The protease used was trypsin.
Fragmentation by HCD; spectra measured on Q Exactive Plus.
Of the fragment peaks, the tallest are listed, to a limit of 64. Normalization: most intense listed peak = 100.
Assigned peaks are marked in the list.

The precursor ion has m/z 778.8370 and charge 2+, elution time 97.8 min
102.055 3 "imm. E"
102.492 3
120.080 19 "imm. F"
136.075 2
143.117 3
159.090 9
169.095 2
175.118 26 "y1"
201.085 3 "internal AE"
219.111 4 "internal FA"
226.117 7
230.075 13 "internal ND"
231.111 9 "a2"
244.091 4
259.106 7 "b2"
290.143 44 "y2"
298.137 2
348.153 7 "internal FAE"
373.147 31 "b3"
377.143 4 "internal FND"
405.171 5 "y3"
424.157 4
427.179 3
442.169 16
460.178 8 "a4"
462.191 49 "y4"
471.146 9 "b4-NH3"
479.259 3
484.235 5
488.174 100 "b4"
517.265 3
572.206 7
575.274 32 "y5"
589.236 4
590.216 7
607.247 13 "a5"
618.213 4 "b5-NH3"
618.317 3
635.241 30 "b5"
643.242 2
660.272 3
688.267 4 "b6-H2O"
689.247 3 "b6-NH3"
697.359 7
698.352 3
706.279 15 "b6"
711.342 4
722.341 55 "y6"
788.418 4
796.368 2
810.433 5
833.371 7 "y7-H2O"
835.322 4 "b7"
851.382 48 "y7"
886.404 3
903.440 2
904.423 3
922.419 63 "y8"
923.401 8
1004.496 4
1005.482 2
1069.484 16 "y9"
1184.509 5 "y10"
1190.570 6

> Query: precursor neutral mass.
Computed: 1555.659 Da. Method: (m/z − 1.00728) × 2.

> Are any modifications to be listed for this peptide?
Yes. Modification list: cyclisation to pyroglutamate on the N-terminus.

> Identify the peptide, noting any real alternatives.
{"[Gln->pyro-Glu]-QFNDFAEFLGDDR": "99%"}

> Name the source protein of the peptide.
PPIase cyclophilin-type domain-containing protein (Mp_7g05330, A0AAF6BWD2), residues 311 to 323 (shared; other genes: 1).